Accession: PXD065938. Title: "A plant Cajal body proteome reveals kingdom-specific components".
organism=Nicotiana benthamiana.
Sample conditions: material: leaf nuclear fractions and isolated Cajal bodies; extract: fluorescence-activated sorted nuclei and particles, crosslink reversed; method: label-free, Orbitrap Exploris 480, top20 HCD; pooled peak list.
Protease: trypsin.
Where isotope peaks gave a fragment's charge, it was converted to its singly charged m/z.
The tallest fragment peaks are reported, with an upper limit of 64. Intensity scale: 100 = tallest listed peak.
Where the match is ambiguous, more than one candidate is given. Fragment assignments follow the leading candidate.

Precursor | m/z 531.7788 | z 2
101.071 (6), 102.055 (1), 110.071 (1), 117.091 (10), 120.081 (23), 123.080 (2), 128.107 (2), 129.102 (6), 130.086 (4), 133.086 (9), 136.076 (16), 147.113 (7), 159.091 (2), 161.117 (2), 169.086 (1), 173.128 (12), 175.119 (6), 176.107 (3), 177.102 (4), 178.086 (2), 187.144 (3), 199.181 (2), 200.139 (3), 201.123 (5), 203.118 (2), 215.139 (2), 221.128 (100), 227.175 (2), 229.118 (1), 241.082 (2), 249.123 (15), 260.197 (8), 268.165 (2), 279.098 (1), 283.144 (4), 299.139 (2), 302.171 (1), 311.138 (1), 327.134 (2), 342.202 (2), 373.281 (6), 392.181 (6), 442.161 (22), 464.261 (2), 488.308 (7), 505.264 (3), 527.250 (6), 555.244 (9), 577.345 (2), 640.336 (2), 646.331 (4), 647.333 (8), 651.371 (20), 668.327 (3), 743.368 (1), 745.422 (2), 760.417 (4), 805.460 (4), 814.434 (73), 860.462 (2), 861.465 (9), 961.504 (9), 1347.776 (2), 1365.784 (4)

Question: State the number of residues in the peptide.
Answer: 8 residues.

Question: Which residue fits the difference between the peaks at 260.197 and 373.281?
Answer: With a residue mass of 113.084, leucine or isoleucine (L/I) matches the gap of 113.084.

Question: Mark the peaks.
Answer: y1 at 147.113, y2 at 260.197, y3 at 373.281, y4 at 488.308, y5 at 651.371, y6 at 814.434, y7 at 961.504, b2 at 249.123, y1-H2O at 129.102, y1-NH3 at 130.086, a2 at 221.128, int. LL-CO at 199.181, int. DL-CO at 201.123, int. LL at 227.175, int. DL at 229.118, int. YD at 279.098, int. FY-CO at 283.144, int. YY-CO at 299.139, int. FY at 311.138, int. YY at 327.134, int. DLL at 342.202, int. YDL at 392.181, int. YYD at 442.161, int. YDLL at 505.264, int. YYDL at 555.244, Imm-F at 120.081, Imm-Y at 136.076

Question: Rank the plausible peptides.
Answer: TFYYDLLK, 99%

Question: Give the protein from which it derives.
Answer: Magnesium protoporphyrin IX methyltransferase, chloroplastic (LOC104223503, A0A1U7WG90, Nicotiana sylvestris), residues 263 to 270 (other genes whose proteins hold it: 1).